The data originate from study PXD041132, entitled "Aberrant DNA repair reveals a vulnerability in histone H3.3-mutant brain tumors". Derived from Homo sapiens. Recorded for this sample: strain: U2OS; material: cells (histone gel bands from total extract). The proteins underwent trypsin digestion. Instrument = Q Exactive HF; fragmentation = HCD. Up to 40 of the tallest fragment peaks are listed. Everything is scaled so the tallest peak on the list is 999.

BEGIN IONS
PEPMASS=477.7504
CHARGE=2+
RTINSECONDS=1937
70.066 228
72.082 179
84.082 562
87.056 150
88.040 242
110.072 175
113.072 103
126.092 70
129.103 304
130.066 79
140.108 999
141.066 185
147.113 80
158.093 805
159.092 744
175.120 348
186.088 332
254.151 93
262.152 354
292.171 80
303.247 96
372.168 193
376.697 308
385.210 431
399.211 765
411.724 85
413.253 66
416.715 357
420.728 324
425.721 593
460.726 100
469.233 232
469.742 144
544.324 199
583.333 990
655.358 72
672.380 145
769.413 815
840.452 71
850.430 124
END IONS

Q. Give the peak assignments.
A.
175.120,y1 +R
262.152,y2 +S
399.211,y3 +H
583.333,y4 +K(+56.03)
292.171,y4²⁺
769.413,y5 +W
385.210,y5²⁺
840.452,y6 +A
420.728,y6²⁺
186.088,b2 +NA
372.168,b3 +W
376.697,y5-NH3²⁺
411.724,y6-H2O²⁺
87.056,a1
158.093,a2
469.233,precursor-NH3²⁺
110.072,imm H
159.092,imm W

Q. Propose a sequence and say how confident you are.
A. NAWK(+56.03)HSR [0.90]

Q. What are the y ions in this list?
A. y1, y2, y3, y4, y5 and y6.

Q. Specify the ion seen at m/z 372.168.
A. Peak at m/z 372.168, assigned b3: the first 3 residues (NAW), charge 1+.